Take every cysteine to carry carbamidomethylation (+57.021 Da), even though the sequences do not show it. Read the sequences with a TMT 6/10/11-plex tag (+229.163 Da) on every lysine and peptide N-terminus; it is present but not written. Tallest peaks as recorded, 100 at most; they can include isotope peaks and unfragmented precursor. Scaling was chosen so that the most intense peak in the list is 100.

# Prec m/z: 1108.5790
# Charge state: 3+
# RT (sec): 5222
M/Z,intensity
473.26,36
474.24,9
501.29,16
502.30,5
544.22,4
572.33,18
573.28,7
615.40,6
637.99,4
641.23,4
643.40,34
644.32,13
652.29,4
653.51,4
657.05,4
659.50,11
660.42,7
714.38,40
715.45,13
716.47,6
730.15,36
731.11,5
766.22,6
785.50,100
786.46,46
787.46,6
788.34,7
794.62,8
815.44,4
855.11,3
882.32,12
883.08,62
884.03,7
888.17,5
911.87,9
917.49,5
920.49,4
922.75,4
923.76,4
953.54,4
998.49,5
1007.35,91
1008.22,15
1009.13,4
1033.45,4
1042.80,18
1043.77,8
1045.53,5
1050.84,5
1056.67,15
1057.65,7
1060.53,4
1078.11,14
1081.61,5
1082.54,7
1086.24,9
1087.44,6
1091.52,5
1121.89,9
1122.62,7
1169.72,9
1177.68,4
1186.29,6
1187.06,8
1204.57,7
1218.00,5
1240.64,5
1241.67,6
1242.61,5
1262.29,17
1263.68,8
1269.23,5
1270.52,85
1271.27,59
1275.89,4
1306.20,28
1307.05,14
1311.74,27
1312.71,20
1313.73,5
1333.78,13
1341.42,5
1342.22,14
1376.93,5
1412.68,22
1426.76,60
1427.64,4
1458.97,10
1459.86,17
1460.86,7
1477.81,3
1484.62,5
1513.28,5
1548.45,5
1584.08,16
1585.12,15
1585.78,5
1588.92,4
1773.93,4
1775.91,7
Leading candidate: AAEAAAAPAESAAPAAGEEPSKEEGEPK
Confidence in the match: very high, 99%
Alternative assignments: none
Precursor mass error: +0.4 ppm
Matched intensity: 53%
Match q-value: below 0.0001
Taxon: Homo sapiens
Observed mass: 3322.715 Da
Matched peaks:
y2 or a3	473.26
b3	501.29
b3 13C	502.30
b4	572.33
b4 13C	573.28
a5	615.40
b5	643.40
b5 13C	644.32
y4	659.50
b6	714.38
b6 13C	715.45
y9²⁺	730.15
b7	785.50
b7 13C	786.46
y6	917.49
b9	953.54
y15²⁺	1007.35
y16²⁺	1042.80
y17²⁺	1078.11
b10	1082.54
y18²⁺	1121.89
b11	1169.72
y19²⁺	1186.29
b12	1240.64
y21²⁺	1270.52
b13	1311.74
b13 13C	1312.71
y23²⁺	1341.42
y24²⁺	1376.93
y25²⁺	1412.68
y9	1458.97
y12	1773.93

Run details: The biological material was derived from Homo sapiens. Proteolytic enzyme: trypsin. The instrument was Orbitrap Fusion, and the fragmentation method was CID. Fragment tolerance: 0.5 m/z.